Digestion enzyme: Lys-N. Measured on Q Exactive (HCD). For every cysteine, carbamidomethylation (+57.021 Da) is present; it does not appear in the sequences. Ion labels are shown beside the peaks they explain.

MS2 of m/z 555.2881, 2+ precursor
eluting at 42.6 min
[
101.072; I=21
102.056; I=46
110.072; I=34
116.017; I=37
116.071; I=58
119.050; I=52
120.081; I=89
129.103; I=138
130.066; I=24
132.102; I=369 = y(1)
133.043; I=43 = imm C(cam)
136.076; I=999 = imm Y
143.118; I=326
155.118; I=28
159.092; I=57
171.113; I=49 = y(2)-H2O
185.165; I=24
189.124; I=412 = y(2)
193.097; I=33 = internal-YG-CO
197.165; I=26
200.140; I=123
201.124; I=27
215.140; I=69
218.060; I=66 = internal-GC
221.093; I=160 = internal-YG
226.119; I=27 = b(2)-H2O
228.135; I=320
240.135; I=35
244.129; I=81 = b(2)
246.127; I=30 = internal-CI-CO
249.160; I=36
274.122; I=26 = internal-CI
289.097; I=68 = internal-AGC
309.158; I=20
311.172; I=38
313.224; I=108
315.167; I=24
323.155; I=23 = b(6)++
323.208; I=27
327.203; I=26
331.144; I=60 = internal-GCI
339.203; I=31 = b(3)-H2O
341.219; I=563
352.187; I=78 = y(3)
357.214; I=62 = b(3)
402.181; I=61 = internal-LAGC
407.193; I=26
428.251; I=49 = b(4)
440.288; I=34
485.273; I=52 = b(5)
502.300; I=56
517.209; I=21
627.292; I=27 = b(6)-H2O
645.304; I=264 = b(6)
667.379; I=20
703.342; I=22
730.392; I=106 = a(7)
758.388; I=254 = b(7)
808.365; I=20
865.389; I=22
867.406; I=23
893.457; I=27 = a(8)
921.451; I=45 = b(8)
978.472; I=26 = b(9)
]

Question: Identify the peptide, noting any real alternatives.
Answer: KDLAGCIYGL (prob. 99%)